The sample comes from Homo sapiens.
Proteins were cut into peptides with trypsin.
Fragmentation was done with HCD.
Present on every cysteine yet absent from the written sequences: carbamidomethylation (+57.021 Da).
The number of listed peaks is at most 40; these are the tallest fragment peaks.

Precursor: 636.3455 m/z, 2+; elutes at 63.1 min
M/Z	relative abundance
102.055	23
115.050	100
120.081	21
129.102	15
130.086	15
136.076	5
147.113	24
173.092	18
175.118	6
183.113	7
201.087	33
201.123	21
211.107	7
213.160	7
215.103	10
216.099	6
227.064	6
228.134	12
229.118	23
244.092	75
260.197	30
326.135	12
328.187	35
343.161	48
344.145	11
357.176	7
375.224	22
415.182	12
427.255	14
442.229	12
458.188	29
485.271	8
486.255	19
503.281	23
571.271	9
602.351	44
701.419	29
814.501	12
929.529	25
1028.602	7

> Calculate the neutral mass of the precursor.
1270.676 Da, the result of (m/z minus 1.00728) times 2.

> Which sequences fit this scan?
(carb)-AEVDLVVQDLK
How sure: 99%

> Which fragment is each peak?
imm. E 102.055; b1 115.050; y1-H2O 129.102; y1-NH3 130.086; y1 147.113; int(EV-CO) 201.123; int(EV-H2O) 211.107; int(LV) 213.160; int(VD) 215.103; a2 216.099; int(VQ) 228.134; int(EV) 229.118; b2 244.092; y2 260.197; int(EVD-H2O) 326.135; int(VDL) 328.187; b3 343.161; int(EVD) 344.145; int(QDL) 357.176; y3 375.224; int(VDLV) 427.255; int(VVQD) 442.229; b4 458.188; y4-H2O 485.271; y4-NH3 486.255; y4 503.281; b5 571.271; y5 602.351; y6 701.419; y7 814.501; y8 929.529; y9 1028.602

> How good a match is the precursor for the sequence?
The calculated m/z equals 636.3457; accordingly, the error equals -0.3 ppm.

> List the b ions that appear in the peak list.
b1, b2, b3, b4 and b5.

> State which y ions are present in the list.
y1, y2, y3, y4, y5, y6, y7, y8 and y9.